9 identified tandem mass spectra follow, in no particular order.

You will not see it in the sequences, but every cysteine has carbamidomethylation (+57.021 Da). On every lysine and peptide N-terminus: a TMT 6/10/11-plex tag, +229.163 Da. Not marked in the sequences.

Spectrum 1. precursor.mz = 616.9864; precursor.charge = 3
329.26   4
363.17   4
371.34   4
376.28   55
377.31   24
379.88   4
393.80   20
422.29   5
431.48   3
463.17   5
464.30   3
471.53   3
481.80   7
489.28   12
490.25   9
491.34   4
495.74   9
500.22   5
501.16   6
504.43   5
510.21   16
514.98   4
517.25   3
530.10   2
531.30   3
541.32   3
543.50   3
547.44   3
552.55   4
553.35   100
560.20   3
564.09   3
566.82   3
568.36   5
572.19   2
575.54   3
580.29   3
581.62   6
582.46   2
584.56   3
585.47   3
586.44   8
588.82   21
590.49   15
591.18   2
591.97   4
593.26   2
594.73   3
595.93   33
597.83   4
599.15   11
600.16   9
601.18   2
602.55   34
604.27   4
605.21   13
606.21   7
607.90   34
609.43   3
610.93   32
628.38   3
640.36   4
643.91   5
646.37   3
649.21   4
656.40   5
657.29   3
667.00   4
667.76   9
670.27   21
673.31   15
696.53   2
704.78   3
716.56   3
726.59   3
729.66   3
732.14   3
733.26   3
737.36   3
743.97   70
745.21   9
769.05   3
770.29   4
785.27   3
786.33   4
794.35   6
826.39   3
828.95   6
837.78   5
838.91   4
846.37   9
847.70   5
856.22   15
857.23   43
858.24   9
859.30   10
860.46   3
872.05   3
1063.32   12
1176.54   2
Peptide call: RATVEGFDAYFTSR (confidence 0.99)
Molecular formula: C80[13C]4H126N21[15N]O25 | Protein's organism: Mus musculus | Residues whose order the peaks leave open: R1-E5, G6-F7, T12-R14
Marked peaks:
  363.17 y3
  393.80 b5^2
  495.74 b7^2
  510.21 y4
  553.35 b8^2
  588.82 b9^2
  610.93 parent-18^3
  670.27 b10^2
  673.31 y5
  743.97 b11^2
  786.33 b5
  859.30 y7
  860.46 y7 isotope
  1063.32 y9
  1176.54 b9

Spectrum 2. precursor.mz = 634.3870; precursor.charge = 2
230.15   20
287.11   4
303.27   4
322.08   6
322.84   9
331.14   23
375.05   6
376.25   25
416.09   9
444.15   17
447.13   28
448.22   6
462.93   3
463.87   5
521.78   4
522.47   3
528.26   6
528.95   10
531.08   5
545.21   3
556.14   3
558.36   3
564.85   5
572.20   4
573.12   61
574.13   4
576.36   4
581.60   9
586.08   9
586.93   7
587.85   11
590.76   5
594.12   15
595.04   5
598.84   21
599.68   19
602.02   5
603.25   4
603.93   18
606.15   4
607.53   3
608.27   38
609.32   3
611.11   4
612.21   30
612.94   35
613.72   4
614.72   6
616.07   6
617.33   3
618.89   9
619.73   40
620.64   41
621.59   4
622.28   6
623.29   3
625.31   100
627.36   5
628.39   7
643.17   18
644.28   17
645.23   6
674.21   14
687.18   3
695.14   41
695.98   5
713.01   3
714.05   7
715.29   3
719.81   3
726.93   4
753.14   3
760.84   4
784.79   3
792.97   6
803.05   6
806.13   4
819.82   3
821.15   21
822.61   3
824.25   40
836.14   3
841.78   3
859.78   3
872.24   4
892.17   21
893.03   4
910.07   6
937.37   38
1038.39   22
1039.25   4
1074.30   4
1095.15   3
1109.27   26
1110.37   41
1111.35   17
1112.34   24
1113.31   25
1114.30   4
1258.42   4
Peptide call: TIETFAK (confidence 0.99)
Molecular formula: C53[13C]8H100N10[15N]2O16 | Protein's organism: Mus musculus | Residues whose order the peaks leave open: none
Marked peaks:
  331.14 b1
  376.25 y1
  416.09 a2
  444.15 b2
  447.13 y2
  448.22 y2 isotope
  545.21 a3
  573.12 b3
  574.13 b3 isotope
  594.12 y3
  595.04 y3 isotope
  625.31 parent-18^2
  674.21 b4
  695.14 y4
  695.98 y4 isotope
  821.15 b5
  824.25 y5
  892.17 b6
  893.03 b6 isotope
  937.37 y6

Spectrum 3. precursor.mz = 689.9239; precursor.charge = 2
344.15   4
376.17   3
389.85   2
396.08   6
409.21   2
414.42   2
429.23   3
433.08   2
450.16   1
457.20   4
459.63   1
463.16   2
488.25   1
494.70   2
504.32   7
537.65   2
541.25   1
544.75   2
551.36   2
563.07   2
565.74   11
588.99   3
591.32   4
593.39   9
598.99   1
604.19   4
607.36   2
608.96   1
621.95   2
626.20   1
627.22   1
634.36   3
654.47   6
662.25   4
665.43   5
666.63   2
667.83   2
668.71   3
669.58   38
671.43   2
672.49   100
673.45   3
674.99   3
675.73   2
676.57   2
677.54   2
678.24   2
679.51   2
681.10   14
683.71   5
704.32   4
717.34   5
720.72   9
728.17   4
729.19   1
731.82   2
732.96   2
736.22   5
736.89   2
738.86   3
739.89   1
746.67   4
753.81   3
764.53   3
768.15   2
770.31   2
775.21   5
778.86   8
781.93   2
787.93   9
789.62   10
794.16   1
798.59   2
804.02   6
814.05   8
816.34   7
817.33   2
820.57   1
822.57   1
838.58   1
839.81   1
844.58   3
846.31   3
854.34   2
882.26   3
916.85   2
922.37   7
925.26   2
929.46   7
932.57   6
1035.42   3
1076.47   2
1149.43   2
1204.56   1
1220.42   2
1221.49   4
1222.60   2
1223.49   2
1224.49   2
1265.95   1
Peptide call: NLFLVIFQR (confidence 0.90)
Molecular formula: C64[13C]4H108N15[15N]O14 | Protein's organism: Mus musculus | Residues whose order the peaks leave open: Q8-R9
Marked peaks:
  344.15 b1
  429.23 a2
  457.20 b2
  604.19 b3
  662.25 y5
  681.10 parent-18^2
  717.34 b4
  816.34 b5
  817.33 b5 isotope
  922.37 y7
  929.46 b6
  1035.42 y8
  1076.47 b7

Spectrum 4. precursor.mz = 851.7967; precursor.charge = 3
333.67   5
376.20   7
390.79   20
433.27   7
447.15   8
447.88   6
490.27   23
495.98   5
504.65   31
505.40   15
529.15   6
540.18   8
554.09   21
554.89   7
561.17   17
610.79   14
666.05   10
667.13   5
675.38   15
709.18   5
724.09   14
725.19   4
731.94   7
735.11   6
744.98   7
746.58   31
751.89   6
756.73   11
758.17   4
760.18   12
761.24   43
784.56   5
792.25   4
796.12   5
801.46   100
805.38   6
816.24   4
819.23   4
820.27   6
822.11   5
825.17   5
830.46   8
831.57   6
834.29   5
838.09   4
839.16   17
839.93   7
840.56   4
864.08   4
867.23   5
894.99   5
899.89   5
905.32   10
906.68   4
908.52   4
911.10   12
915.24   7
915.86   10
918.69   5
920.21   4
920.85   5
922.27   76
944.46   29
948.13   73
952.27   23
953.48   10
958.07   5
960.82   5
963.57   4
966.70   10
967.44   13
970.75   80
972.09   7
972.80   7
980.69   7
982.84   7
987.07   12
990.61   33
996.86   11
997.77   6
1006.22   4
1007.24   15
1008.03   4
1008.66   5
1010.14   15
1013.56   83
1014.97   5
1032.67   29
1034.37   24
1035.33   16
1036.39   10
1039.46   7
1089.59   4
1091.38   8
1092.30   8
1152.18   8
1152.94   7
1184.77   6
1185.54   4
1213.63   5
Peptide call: YQITLWGPEGNILDYANK (confidence 0.90)
Molecular formula: C113[13C]8H183N25[15N]2O33 | Protein's organism: Mus musculus | Residues whose order the peaks leave open: Y1-T4, L5-W6, P8-I12
Marked peaks:
  376.20 y1
  490.27 y2
  561.17 y3
  724.09 y4
  725.19 y4 isotope
  735.11 b4
  760.18 y12^2
  801.46 b12^2
  839.16 y5
  915.86 b14^2
  952.27 y6
  996.86 b15^2
  1032.67 b16^2
  1034.37 b6
  1035.33 b6 isotope
  1091.38 b7

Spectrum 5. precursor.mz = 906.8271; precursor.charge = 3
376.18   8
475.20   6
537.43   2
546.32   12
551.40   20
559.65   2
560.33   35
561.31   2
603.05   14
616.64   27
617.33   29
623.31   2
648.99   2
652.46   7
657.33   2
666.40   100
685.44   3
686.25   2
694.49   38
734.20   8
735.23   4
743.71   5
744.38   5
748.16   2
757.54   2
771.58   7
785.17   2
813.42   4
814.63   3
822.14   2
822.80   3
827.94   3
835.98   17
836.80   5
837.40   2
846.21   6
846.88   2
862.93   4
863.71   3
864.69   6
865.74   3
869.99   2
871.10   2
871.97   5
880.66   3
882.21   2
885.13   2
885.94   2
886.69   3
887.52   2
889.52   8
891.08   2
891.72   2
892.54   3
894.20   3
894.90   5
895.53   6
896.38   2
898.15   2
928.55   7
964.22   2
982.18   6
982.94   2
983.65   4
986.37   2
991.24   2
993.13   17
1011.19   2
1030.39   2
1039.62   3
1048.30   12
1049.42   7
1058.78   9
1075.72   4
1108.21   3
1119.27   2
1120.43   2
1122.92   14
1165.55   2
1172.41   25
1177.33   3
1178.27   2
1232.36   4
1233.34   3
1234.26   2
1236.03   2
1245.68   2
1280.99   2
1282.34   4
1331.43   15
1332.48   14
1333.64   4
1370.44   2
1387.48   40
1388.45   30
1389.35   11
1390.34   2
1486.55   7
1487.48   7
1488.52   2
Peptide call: YQQVFSHIVPLEGQEMQVK (confidence 0.99)
Molecular formula: C118[13C]8H198N28[15N]2O34S | Protein's organism: Mus musculus | Residues whose order the peaks leave open: Y1-V4, F5-S6, P10-L11, Q14-E15
Marked peaks:
  376.18 y1
  475.20 y2
  560.33 b7^2
  603.05 y3
  617.33 b8^2
  666.40 b9^2
  694.49 y10^2
  734.20 y4
  735.23 y4 isotope
  743.71 y11^2
  748.16 b4
  835.98 b12^2
  982.18 b6
  991.24 y6
  993.13 b15^2
  1030.39 y7-18
  1048.30 y7
  1049.42 y7 isotope
  1058.78 b16^2
  1119.27 b7
  1122.92 b17^2
  1172.41 b18^2
  1177.33 y8
  1178.27 y8 isotope
  1232.36 b8
  1233.34 b8 isotope
  1331.43 b9
  1332.48 b9 isotope
  1387.48 y10
  1388.45 y10 isotope
  1486.55 y11
  1487.48 y11 isotope

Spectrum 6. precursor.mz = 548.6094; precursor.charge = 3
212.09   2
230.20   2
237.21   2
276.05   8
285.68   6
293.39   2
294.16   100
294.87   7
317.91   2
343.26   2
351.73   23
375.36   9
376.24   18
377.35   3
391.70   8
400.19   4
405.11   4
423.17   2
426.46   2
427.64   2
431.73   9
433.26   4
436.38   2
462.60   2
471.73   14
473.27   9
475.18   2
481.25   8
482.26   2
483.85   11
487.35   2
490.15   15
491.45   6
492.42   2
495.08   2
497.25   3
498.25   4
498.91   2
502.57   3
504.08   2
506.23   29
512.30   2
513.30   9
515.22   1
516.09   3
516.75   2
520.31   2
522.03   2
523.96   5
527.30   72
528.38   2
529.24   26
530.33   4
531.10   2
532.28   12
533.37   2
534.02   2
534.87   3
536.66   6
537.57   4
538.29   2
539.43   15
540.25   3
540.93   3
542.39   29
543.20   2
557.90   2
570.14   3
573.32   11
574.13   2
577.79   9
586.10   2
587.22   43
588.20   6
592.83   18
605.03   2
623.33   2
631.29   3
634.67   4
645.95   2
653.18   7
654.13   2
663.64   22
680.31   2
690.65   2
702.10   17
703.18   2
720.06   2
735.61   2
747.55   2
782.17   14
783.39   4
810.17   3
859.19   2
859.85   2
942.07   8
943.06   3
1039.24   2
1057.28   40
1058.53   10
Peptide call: FFEECDPNK (confidence 0.99)
Molecular formula: C68[13C]8H112N14[15N]2O22S | Protein's organism: Mus musculus | Residues whose order the peaks leave open: F1-E3
Marked peaks:
  294.16 y3^2
  351.73 y4^2
  376.24 y1
  377.35 y1 isotope
  391.70 b4^2
  431.73 y5^2
  471.73 b5^2
  473.27 y2-17
  490.15 y2
  506.23 b2-18
  529.24 b6^2
  577.79 b7^2
  587.22 y3
  588.20 y3 isotope
  653.18 b3
  654.13 b3 isotope
  702.10 y4
  703.18 y4 isotope
  782.17 b4
  942.07 b5
  943.06 b5 isotope
  1057.28 b6

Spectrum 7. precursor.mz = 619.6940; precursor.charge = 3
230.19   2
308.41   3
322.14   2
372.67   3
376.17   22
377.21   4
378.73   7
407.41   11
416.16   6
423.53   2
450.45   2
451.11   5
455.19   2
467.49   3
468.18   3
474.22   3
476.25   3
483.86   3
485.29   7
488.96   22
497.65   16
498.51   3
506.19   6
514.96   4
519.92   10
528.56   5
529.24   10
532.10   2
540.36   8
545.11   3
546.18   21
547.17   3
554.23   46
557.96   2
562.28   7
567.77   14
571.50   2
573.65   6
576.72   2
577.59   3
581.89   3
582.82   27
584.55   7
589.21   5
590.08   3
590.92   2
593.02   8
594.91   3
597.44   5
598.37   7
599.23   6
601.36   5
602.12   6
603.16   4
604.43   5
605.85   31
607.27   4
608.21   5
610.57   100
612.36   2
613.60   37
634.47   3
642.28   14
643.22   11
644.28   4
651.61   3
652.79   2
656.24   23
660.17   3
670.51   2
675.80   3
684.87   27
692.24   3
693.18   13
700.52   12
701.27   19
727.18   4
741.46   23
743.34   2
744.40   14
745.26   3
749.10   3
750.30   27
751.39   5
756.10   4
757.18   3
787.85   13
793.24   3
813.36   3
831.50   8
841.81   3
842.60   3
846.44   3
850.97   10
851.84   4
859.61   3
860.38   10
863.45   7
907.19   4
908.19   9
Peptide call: LYTHSYLGFGLK (confidence 0.99)
Molecular formula: C84[13C]8H139N17[15N]2O21 | Protein's organism: Mus musculus | Residues whose order the peaks leave open: L1-Y2, S5-Y6
Marked peaks:
  376.17 y1
  377.21 y1 isotope
  497.65 b6^2
  506.19 b2
  529.24 y3-17
  546.18 y3
  547.17 y3 isotope
  554.23 b7^2
  582.82 b8^2
  607.27 b3
  613.60 parent-18^3
  656.24 b9^2
  684.87 b10^2
  693.18 y4
  741.46 b11^2
  744.40 b4
  745.26 b4 isotope
  750.30 y5
  751.39 y5 isotope
  863.45 y6

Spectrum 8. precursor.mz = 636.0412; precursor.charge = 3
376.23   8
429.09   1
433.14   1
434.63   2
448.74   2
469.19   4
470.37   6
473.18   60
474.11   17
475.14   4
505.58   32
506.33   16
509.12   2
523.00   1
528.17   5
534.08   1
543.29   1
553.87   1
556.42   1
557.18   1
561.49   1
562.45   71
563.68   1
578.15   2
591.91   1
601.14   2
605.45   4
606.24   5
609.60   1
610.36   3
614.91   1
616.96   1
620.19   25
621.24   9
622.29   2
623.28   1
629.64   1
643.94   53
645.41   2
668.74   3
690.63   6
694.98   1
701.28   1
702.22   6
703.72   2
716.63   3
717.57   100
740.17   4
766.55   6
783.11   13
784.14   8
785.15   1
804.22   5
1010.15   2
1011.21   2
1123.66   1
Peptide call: ALEPEVAALYFPK (confidence 0.99)
Molecular formula: C86[13C]8H146N16[15N]2O23 | Protein's organism: Mus musculus | Residues whose order the peaks leave open: A1-A7
Marked peaks:
  376.23 y1
  470.37 b7^2
  473.18 y2
  474.11 y2 isotope
  505.58 b8^2
  562.45 b9^2
  620.19 y3
  621.24 y3 isotope
  643.94 b10^2
  717.57 b11^2
  783.11 y4
  784.14 y4 isotope

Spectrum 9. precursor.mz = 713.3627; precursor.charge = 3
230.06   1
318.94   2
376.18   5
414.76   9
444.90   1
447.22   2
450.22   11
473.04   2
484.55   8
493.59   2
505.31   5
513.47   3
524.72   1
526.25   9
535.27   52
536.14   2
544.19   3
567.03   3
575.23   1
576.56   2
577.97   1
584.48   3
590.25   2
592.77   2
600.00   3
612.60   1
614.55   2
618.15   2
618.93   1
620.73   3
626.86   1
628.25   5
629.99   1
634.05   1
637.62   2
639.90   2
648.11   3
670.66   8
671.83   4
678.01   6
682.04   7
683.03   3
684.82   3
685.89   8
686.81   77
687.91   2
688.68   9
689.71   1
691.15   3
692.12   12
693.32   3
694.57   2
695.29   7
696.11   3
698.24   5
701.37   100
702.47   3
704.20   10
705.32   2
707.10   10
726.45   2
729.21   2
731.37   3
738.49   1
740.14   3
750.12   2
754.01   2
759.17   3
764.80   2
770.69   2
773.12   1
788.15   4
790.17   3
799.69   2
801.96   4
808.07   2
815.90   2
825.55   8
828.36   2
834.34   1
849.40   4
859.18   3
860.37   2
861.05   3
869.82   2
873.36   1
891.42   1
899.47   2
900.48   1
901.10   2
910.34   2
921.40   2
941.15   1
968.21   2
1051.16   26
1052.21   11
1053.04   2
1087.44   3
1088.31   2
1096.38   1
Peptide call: GDNALGAASTPEPFYVGSR (confidence 0.90)
Molecular formula: C91[13C]4H145N24[15N]O31 | Protein's organism: Mus musculus | Residues whose order the peaks leave open: G1-A7, S9-T10, P11-E12, P13-R19
Marked peaks:
  414.76 b7^2
  450.22 b8^2
  526.25 y9^2
  535.27 b10-18^2
  825.55 y7
  828.36 b7
  1087.44 b10
  1088.31 b10 isotope

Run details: The sample was obtained from Mus musculus. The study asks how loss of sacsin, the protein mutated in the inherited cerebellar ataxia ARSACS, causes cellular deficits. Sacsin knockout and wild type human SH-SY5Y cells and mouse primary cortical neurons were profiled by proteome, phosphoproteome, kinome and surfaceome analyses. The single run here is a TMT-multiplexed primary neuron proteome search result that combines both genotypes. The protease used was trypsin. Tandem mass spectra were obtained by CID. Fragment masses are of low resolution, good to about 0.5 m/z.